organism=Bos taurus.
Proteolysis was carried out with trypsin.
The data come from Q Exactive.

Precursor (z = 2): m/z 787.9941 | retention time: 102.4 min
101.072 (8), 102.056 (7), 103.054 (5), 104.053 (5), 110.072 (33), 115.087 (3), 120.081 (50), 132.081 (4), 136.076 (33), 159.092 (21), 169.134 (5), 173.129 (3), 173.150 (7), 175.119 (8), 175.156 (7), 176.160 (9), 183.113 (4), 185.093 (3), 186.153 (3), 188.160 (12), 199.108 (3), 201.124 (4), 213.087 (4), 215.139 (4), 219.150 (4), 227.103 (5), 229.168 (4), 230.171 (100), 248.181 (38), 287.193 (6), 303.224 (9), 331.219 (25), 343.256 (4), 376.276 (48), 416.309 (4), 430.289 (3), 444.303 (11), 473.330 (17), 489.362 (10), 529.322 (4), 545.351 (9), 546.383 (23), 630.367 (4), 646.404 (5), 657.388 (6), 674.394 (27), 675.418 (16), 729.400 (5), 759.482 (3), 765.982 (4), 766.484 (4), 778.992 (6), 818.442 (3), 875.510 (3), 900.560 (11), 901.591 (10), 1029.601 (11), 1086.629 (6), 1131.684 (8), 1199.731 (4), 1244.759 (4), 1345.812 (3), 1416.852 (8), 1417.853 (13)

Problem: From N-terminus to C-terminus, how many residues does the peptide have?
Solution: It has 10 residues.

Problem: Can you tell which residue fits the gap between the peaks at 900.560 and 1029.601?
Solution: Taking the difference yields 129.041, in agreement with glutamate (E), residue mass 129.043.

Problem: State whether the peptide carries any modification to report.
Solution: Yes. Reportable: a TMT 6/10/11-plex tag on the N-terminus and a TMT 6/10/11-plex tag on K10.

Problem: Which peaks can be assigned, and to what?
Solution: imm E at 102.056, tag ion at 230.171, a(1) at 303.224, b(1) at 331.219, y(1) at 376.276, a(2) at 416.309, b(2) at 444.303, y(2) at 489.362, b(3) at 545.351, y(3) at 546.383, b(4) at 674.394, y(4) at 675.418, parent-H2O++ at 778.992, b(6) at 900.560, y(6) at 901.591, b(7) at 1029.601, b(8) at 1086.629, y(8) at 1131.684, y(9) at 1244.759

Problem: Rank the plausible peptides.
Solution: (tmt)-TLTEILEGLK(tmt) (confidence 0.99)

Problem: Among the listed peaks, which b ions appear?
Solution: b1, b2, b3, b4, b6, b7 and b8.

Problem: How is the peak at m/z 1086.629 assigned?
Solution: Ion: b(8). m/z: 1086.629. Corresponds to the first 8 residues (TLTEILEG), charge 1+.